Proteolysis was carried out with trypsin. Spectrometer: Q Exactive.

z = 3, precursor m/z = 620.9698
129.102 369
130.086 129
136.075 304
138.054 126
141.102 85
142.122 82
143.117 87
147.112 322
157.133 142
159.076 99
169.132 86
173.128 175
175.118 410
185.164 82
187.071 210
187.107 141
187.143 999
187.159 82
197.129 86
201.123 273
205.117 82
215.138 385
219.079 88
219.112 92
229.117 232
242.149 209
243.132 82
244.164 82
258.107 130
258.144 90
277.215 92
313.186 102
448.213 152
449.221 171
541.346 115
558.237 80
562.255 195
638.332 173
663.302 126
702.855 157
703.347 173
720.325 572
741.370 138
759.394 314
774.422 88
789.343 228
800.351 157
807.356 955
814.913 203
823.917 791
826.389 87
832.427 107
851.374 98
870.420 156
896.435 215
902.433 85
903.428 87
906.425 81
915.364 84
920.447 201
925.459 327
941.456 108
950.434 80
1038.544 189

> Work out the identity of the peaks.
y1 +R	175.118
y4 +GSE	448.213
y5 +N	562.255
y6 +T	663.302
y7 +G	720.325
y8 +S	807.356
y9 +L	920.447
b2 +LQ	242.149
b3 +A	313.186
b7	741.370
b8 +E	870.420
b9 +A	941.456
y8-H2O	789.343
y9-H2O	902.433
internal LSG	258.144

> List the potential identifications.
- LQAALDEEALSGTNGSER, firm, 99%

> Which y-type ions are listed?
y1, y4, y5, y6, y7, y8 and y9.